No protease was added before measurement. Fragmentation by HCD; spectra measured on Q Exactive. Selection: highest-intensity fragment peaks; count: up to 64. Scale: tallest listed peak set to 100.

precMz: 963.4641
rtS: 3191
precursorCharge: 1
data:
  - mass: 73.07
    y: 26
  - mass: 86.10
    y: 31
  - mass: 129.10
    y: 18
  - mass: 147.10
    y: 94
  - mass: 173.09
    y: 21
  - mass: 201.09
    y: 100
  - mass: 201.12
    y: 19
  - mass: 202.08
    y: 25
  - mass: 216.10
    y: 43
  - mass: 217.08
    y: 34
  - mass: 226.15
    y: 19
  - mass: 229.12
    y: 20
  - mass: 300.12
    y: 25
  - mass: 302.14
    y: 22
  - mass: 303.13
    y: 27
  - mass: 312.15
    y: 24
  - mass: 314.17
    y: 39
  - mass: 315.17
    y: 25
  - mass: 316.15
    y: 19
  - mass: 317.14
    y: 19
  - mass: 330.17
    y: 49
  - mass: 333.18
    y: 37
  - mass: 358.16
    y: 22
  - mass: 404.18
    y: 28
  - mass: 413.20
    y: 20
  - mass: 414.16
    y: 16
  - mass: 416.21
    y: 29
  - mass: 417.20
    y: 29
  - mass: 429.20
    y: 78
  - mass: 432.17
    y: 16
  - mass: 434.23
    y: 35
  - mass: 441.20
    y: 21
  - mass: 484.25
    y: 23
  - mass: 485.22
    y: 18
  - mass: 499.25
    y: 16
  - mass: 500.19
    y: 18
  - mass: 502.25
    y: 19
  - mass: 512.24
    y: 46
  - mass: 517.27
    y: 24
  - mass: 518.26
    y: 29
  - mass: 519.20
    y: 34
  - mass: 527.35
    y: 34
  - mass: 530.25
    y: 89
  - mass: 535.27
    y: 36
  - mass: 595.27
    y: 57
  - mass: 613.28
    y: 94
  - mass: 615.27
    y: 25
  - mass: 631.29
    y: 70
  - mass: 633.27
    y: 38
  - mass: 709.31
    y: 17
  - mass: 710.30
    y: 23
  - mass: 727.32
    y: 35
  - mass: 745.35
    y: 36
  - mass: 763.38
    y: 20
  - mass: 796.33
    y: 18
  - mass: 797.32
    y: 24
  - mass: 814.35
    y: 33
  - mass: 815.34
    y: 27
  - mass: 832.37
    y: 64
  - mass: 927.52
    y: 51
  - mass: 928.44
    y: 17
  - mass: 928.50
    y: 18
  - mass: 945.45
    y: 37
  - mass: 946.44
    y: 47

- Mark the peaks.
  86.10 imm(L/I); 173.09 a2; 201.09 b2; 201.12 y2-H2O; 202.08 int NS; 216.10 int TN; 217.08 int DT; 229.12 int LD; 303.13 int TNS; 312.15 int LDT-H2O; 314.17 b3; 315.17 y3-H2O; 317.14 int TTN; 330.17 int LDT; 333.18 y3; 358.16 int ELD; 404.18 int TTNS; 416.21 y4-H2O; 429.20 b4; 432.17 int DTTN; 434.23 y4; 502.25 a5; 512.24 b5-H2O; 517.27 y5-H2O; 530.25 b5; 535.27 y5; 613.28 b6-H2O; 631.29 b6; 633.27 y6-NH3; 727.32 b7-H2O; 763.38 y7; 814.35 b8-H2O; 815.34 b8-NH3; 832.37 b8; 945.45 prec-H2O; 946.44 prec-NH3

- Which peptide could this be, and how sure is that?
  * AELDTTNSL: 0.99

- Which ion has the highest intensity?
  That peak, m/z 201.09, is b2: the first 2 residues (AE), charge 1+.

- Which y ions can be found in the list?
  y3, y4, y5 and y7.